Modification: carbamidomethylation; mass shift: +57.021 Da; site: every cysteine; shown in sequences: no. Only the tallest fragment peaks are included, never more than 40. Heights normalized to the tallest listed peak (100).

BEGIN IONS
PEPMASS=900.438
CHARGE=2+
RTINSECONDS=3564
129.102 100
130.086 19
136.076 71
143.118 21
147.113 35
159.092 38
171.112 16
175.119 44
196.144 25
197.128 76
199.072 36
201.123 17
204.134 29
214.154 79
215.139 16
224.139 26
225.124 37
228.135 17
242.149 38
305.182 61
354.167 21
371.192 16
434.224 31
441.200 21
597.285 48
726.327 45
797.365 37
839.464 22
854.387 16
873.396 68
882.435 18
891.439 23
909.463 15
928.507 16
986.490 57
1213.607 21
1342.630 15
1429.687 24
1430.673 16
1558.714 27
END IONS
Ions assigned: y1+ +K (147.113); y2+ +G (204.134); y3+ +T (305.182); y4+ +E (434.224); y5+ +Y (597.285); y6+ +E (726.327); y7+ +F (873.396); y8+ +L (986.490); y10+ +NL (1213.607); y12+ +SE (1429.687); y13+ +E (1558.714); b2+ +QL (242.149); b3+ +E (371.192); y1-H2O+ (129.102); y1-NH3+ (130.086); b2-H2O+ (224.139); b2-NH3+ (225.124); b3-NH3+ (354.167); b4-NH3+ (441.200); b7-NH3+ (797.365); b8-H2O+ (909.463); a2+ (214.154); p-H2O++ (891.439); NL internal (228.135); imm(Y) (136.076)
Peptide: QLESENLLFEYETGK, 99%
Mods: none
Chemical formula: C80H122N18O29
Monoisotopic mass: 1798.8625 Da
Share of listed intensity explained: 71%
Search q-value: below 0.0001
From protein: ATP-grasp domain-containing protein (PHATRDRAFT_37283, B7G2N1)
Organism: Phaeodactylum tricornutum
Stretches of unproven order: Q1-L2, S4-E5, N6-L7

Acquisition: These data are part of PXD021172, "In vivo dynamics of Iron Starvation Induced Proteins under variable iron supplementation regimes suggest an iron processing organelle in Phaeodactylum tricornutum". The sample was obtained from Phaeodactylum tricornutum. Recorded for this sample: material: cells. Peptides were generated by digestion with trypsin. The spectra were recorded on Q Exactive Plus.